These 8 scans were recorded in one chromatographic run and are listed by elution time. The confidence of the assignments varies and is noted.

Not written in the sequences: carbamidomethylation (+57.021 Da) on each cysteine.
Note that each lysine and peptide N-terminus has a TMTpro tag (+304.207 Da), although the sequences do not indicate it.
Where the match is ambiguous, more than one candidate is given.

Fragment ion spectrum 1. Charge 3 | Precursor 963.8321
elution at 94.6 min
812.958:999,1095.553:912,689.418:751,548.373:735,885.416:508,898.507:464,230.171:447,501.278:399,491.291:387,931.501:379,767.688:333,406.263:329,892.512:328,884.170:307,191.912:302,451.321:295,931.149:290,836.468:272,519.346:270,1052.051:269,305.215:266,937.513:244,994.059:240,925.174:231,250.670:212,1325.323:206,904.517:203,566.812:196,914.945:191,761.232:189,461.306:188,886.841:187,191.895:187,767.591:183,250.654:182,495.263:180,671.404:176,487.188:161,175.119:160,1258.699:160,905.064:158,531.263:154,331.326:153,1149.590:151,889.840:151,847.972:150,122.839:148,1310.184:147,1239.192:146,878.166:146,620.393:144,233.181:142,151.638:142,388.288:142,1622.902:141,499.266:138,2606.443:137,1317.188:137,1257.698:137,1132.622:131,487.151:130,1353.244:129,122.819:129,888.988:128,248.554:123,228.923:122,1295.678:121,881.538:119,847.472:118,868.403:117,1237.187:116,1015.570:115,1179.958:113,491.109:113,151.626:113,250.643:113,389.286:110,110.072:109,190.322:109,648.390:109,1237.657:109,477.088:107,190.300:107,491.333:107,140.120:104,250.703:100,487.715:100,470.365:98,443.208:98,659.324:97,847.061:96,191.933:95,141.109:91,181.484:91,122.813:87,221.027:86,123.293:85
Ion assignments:
ion	m/z
y1	175.12
y5	531.26
y6	659.32
y8	885.42
y8(2+)	443.21
y10	1095.55
y12(2+)	812.96
y16(2+)	1052.05
b1	406.26
b2	519.35
b3	620.39
y13-H3PO4(2+)	847.47
b4-H3PO4	689.42
tag ion	305.22
y13-H3PO4(2+) M+1	847.97
Peptide candidates:
1) TITS[Phospho]PLTS[Phospho]PKPLPEQGANNR (98%)
Taxon: Mus musculus

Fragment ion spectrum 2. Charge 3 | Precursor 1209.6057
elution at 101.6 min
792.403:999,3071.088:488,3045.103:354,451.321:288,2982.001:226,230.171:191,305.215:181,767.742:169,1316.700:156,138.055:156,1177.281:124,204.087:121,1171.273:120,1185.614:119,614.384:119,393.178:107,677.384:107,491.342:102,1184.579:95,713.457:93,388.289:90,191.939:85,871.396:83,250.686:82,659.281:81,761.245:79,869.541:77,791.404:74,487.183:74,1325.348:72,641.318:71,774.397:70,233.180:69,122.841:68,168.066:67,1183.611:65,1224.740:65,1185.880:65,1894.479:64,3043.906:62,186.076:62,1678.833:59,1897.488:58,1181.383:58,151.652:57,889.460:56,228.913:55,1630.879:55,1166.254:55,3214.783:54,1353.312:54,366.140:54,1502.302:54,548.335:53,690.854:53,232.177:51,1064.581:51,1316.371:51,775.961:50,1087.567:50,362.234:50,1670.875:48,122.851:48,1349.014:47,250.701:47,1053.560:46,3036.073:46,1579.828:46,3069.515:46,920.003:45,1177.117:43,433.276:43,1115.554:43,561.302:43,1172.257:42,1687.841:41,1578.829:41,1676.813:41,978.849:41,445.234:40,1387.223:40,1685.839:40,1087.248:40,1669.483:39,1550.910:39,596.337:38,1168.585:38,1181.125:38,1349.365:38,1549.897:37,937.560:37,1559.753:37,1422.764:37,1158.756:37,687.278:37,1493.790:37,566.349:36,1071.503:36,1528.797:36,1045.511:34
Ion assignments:
ion	m/z
y1	451.32
y2	614.38
y3	713.46
y5	869.54
b1	362.23
b2	433.28
b3	596.34
b5	871.40
b7	1071.50
y20-H3PO4(2+)	1387.22
b13-NH3(2+)	1045.51
tag ion	305.22
Peptide candidates:
1) GAYCDLSSEEEEKAGNES[Phospho]LGVVYK (50%)
2) GAYCDLSS[Phospho]EEEEKAGNESLGVVYK (30%)
3) GAYCDLS[Phospho]SEEEEKAGNESLGVVYK (10%)
Localization is not certain.
Taxon: Mus musculus

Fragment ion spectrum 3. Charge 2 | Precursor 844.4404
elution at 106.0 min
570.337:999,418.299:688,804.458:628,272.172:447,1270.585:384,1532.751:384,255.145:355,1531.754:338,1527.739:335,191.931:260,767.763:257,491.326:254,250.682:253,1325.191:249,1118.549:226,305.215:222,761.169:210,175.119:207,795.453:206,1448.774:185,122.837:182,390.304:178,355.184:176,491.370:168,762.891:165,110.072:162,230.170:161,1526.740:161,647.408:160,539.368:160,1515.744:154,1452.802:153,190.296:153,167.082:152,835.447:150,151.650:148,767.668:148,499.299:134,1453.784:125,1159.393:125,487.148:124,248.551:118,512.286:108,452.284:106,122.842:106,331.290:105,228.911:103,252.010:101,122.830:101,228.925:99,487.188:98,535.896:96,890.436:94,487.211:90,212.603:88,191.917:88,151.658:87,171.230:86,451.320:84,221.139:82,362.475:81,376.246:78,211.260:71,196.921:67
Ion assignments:
ion	m/z
y1	175.12
y2	272.17
y5	499.30
y6	570.34
y11	1270.59
b1	418.30
b3	647.41
b4	890.44
b6	1118.55
y2-NH3	255.15
a1	390.30
parent-H3PO4(2+)	795.45
tag ion	305.22
Peptide candidates:
1) ITQY[Phospho]LDAGGIPR (99%)
Taxon: Mus musculus

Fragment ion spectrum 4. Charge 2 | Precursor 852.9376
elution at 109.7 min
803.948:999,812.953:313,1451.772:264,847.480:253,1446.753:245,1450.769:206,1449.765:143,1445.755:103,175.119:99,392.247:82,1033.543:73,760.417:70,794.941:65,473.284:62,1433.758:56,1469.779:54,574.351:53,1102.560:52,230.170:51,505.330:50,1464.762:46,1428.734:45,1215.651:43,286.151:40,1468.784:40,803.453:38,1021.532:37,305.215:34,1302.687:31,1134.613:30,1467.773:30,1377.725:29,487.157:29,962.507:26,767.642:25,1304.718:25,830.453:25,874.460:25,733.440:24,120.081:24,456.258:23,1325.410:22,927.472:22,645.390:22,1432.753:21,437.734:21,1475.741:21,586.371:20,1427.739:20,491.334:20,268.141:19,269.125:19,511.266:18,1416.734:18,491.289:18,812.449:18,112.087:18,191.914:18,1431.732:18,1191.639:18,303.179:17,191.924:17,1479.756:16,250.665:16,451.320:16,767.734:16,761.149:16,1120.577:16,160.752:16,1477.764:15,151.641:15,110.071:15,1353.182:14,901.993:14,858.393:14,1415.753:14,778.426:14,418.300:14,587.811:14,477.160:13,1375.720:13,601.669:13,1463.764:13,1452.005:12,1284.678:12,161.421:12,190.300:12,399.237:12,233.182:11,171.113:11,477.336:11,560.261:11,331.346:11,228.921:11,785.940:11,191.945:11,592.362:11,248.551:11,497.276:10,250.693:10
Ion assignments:
ion	m/z
y1	175.12
y2	303.18
y4	473.28
y5	586.37
y6	733.44
y7	847.48
y8	962.51
y9	1033.54
b1	392.25
b2	505.33
b5	858.39
y2-NH3	286.15
y3-NH3	399.24
y4-NH3	456.26
y7-NH3	830.45
y10-H3PO4	1102.56
y11-H3PO4	1215.65
b3-H3PO4	574.35
b4-H3PO4	645.39
b5-H3PO4	760.42
b6-H3PO4	874.46
b7-H3PO4	1021.53
b8-H3PO4	1134.61
b9-H3PO4	1191.64
b10-H3PO4	1304.72
a2	477.34
parent-H3PO4(2+)	803.95
internal IG	171.11
R-NH3 immonium	112.09
F immonium	120.08
tag ion	305.22
Peptide candidates:
1) SLS[Phospho]ADNFIGIQR (99%)
Taxon: Mus musculus

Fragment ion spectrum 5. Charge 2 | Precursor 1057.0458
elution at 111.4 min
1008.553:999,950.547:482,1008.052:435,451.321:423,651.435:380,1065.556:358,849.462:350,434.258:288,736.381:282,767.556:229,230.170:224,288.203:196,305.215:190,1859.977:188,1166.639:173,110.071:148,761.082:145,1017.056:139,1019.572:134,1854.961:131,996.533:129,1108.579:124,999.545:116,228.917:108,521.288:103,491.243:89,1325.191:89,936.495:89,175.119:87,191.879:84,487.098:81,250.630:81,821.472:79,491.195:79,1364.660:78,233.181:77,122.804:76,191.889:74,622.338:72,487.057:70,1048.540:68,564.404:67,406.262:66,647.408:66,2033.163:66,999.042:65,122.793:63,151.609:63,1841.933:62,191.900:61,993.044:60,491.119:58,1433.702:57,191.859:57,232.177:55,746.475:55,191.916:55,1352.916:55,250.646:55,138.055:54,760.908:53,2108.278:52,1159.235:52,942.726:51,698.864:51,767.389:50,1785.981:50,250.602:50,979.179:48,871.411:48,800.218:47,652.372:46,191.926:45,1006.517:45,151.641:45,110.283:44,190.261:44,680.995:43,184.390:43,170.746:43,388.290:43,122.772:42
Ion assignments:
ion	m/z
y1	451.32
y2	564.40
y3	651.44
y6	950.55
b1	434.26
b2	521.29
b3	622.34
b4	736.38
b5	849.46
b6	996.53
y7-H3PO4	1019.57
y8-H3PO4	1166.64
b7-H3PO4	1065.56
b10-H3PO4	1364.66
a1	406.26
a5	821.47
parent-H3PO4(2+)	1008.05
tag ion	305.22
parent-H3PO4(2+) M+1	1008.55
Peptide candidates:
1) ESTNIFS[Phospho]PSDSLK (99%)
Taxon: Mus musculus

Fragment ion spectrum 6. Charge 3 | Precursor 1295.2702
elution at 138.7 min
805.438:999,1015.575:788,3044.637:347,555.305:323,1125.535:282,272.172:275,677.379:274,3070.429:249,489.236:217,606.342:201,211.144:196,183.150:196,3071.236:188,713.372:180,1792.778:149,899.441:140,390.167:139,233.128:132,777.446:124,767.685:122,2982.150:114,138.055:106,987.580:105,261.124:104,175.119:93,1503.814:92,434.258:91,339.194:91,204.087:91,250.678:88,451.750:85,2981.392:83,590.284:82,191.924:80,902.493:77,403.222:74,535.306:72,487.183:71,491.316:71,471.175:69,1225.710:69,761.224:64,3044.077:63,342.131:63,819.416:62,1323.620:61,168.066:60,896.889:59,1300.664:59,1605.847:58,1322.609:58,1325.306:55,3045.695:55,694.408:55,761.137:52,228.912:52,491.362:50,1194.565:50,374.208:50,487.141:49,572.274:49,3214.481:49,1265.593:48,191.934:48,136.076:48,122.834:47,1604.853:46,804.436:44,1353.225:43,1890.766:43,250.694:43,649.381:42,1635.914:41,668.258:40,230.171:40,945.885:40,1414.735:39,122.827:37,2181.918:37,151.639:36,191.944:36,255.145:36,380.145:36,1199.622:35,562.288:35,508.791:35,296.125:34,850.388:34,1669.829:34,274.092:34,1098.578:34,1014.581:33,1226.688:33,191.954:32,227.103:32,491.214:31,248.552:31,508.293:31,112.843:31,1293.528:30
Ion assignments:
ion	m/z
y1	175.12
y2	272.17
y4	555.31
y6	713.37
y8	899.44
y10	1125.54
y17	1890.77
y17(2+)	945.89
b1	434.26
b2	535.31
b3	606.34
b4	677.38
b5	805.44
b6	902.49
b7	1015.58
b9	1225.71
b11	1503.81
b12	1604.85
y2-NH3	255.15
y11-H3PO4	1194.57
y12-H3PO4	1265.59
y13-H3PO4	1322.61
y17-H3PO4	1792.78
y17-H3PO4(2+)	896.89
a4	649.38
a5	777.45
a7	987.58
internal PL-CO	183.15
internal PL	211.14
internal EP	227.10
internal PY-CO	233.13
internal PY	261.12
internal PED	342.13
internal PLY	374.21
internal YDT	380.15
internal PYE	390.17
internal EPED	471.18
internal PLYD	489.24
internal TPYE	491.21
internal PLYDT	590.28
Y immonium	136.08
y13-H3PO4 M+1	1323.62
b12 M+1	1605.85
Peptide candidates:
1) ETAAQPLPLYDTPYEPEDEGAS[Phospho]PEGEGTPWPR (90%)
Taxon: Mus musculus

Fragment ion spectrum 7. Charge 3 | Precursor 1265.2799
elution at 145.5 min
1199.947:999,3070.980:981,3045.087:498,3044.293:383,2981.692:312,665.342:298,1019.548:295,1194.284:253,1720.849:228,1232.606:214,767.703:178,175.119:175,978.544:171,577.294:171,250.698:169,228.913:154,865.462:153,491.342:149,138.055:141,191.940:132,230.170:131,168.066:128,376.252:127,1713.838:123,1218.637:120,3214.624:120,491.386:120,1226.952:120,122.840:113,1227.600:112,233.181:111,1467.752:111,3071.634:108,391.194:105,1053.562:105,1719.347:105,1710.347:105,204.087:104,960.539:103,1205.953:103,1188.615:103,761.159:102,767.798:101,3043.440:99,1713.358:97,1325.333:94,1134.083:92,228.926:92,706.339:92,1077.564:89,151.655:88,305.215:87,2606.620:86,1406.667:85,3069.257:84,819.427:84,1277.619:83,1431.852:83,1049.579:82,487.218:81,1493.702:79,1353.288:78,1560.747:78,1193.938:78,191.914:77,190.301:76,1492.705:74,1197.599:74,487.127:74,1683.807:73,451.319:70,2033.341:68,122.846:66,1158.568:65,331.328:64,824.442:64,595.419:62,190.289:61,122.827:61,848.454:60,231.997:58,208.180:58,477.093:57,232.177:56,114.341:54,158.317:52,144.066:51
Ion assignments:
ion	m/z
y1	175.12
y3	391.19
y5	577.29
y6	706.34
y7	819.43
y11	1277.62
y13	1492.71
y15(2+)	1019.55
b1	376.25
b4	665.34
b6	865.46
b7	978.54
b8	1049.58
y18-NH3(2+)	1197.60
b7-H2O	960.54
parent-H3PO4(3+)	1232.61
tag ion	305.22
y13 M+1	1493.70
Peptide candidates:
1) ASSDLSIAS[Phospho]S[Phospho]EEDKLSQNACILESVSER (90%)
Taxon: Mus musculus

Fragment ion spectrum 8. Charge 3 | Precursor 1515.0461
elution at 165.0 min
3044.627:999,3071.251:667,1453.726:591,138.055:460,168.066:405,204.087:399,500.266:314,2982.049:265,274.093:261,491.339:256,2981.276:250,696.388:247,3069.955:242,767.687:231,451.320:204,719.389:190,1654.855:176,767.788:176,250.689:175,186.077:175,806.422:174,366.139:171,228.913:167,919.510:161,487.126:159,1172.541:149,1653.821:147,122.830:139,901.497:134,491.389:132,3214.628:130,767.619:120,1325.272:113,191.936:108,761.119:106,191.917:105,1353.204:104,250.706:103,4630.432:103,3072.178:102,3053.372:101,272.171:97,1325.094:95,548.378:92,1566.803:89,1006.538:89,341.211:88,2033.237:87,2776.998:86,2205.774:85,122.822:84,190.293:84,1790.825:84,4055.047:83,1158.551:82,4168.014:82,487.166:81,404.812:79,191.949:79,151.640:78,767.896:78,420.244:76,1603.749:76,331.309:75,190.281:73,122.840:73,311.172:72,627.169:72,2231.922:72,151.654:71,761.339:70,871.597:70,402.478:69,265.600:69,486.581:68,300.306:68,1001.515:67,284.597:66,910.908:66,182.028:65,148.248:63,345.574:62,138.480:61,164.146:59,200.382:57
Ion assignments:
ion	m/z
y2	272.17
y4	500.27
y6	696.39
y10	1172.54
y13	1453.73
y14	1566.80
y15	1653.82
b1	420.24
b4	719.39
b5	806.42
b6	919.51
b7	1006.54
b6-H2O	901.50
b14-H3PO4	1790.83
Peptide candidates:
1) DGELSISNEDDS[Phospho]LENGQSLSSSQLSLPALSEMEPVPMPR (60%)
2) DGELSIS[Phospho]NEDDSLENGQSLSSSQLSLPALSEMEPVPMPR (5%)
3) DGELSISNEDDSLENGQS[Phospho]LSSSQLSLPALSEMEPVPMPR (5%)
4) DGELSISNEDDSLENGQSLS[Phospho]SSQLSLPALSEMEPVPMPR (5%)
5) other (25%)
Localization is not certain.

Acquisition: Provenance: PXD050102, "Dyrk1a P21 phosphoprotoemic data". Species of origin: Mus musculus. The study characterises knock-in mice carrying a human autism-linked Dyrk1a frameshift mutation (I48K) and tests whether early chronic lithium treatment rescues their phenotypes. Whole-brain phospho-proteomes were compared between wild-type and mutant mice, vehicle- or lithium-treated, at postnatal day 21. Only two fraction runs are deposited, so each run likely holds several conditions. Sample conditions: material: whole brain; time: postnatal day 21; extract: phosphopeptide immunoaffinity enrichment. Enzymatic digestion was performed using trypsin. These are HCD spectra acquired on Orbitrap Fusion.